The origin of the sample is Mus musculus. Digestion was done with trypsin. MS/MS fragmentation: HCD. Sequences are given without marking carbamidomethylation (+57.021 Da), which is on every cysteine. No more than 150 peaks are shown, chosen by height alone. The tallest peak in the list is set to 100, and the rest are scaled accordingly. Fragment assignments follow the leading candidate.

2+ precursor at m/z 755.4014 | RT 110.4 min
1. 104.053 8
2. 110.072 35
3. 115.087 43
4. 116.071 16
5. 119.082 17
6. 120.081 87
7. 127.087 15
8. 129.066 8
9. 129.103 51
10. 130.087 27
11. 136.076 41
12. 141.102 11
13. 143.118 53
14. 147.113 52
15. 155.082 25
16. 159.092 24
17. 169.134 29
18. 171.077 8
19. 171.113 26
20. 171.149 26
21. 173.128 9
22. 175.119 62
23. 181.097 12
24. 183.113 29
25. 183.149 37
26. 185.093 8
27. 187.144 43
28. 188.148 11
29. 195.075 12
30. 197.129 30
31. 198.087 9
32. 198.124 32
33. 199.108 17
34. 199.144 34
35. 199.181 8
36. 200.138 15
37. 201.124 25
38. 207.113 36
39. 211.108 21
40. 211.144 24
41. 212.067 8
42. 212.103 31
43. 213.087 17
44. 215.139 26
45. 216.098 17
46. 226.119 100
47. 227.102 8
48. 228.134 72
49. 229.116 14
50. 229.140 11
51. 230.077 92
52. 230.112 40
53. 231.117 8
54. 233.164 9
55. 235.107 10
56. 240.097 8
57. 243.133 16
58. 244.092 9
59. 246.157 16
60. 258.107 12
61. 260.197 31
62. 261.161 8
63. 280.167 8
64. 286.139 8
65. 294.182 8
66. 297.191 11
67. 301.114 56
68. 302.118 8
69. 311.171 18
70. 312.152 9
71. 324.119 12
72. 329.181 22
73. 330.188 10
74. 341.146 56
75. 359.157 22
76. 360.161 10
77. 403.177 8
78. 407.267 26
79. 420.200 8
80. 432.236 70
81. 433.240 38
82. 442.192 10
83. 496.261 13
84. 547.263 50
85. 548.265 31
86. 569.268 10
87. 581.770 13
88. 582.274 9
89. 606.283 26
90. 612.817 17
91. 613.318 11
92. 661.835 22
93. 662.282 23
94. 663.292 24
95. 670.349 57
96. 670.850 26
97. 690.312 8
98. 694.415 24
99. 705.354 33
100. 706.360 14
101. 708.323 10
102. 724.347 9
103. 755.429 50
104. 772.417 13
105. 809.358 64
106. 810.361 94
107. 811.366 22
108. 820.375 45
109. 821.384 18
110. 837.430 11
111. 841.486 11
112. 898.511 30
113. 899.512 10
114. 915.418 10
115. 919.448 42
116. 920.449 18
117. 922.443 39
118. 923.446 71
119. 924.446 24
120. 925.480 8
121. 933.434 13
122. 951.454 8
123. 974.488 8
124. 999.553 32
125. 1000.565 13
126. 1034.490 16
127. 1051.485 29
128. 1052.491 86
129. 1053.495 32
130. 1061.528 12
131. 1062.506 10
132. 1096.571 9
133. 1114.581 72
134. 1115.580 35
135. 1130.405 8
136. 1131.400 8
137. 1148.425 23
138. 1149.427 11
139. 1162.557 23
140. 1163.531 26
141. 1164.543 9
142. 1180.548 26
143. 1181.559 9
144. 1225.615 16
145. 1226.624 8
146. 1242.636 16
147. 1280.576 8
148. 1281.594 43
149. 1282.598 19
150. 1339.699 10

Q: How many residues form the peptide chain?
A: Its length is 14 residues.

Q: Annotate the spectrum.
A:
120.081  immonium F
129.103  y1-H2O
130.087  y1-NH3
143.118  a2
147.113  y1
171.113  b2
260.197  y2
407.267  y3
612.817  y11-H2O^2
613.318  y11-H2O^2 M+1
661.835  y12-NH3^2
670.349  y12^2
670.850  y12^2 M+1
694.415  y6
841.486  y7
898.511  y8
899.512  y8 M+1
999.553  y9
1000.565  y9 M+1
1096.571  y10-H2O
1114.581  y10
1115.580  y10 M+1
1225.615  y11-NH3
1226.624  y11-NH3 M+1
1242.636  y11
1339.699  y12

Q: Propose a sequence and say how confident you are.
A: AVPQDTGFSSLFLK (prob. 99%)
Another precursor seems to contribute: LNTQEIFDDWAR (2+, m/z 754.36): y1 175.119, b2 228.134, y2 246.157, b3 329.181, y3 432.236, y4 547.263, y6 809.358, y7 922.443, y8 1051.485